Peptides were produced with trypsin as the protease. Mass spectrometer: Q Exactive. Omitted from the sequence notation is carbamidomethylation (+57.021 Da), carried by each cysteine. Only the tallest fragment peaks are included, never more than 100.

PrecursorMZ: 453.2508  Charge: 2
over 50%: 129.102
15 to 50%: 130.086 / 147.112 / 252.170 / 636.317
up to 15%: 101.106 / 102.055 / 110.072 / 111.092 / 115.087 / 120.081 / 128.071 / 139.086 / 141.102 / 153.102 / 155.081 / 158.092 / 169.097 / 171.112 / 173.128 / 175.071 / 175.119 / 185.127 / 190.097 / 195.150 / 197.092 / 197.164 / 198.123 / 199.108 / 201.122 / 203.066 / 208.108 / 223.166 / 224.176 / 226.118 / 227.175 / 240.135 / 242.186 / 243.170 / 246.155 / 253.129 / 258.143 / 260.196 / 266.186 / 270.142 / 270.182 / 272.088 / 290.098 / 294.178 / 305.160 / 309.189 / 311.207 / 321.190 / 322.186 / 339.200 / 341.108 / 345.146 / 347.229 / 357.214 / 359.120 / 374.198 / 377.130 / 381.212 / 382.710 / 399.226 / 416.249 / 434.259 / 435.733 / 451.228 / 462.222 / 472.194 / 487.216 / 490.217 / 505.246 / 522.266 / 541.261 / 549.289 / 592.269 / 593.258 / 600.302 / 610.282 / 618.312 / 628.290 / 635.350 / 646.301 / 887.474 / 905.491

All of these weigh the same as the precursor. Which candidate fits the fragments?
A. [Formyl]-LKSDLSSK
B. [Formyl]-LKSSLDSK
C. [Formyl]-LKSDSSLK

C, sequence [Formyl]-LKSDSSLK. b and y ion matches: 7 for A, 6 for B and 10 for C.

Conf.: strong, 90%
Explained peaks: y1 at 147.112 | y2 at 260.196 | y3 at 347.229 | y4 at 434.259 | y5 at 549.289 | y6 at 636.317 | y7^2+ at 382.710 | b2 at 270.182 | b3 at 357.214 | b6 at 646.301 | y1-H2O at 129.102 | y1-NH3 at 130.086 | y2-NH3 at 243.170 | y4-H2O at 416.249 | y6-H2O at 618.312 | y7-NH3^2+ at 374.198 | b2-H2O at 252.170 | b3-H2O at 339.200 | b5-H2O at 541.261 | b6-H2O at 628.290 | a2 at 242.186 | p at 905.491 | internal-SDS-H2O at 272.088 | internal-SDS at 290.098 | internal-SDSS at 377.130 | Imm-K at 101.106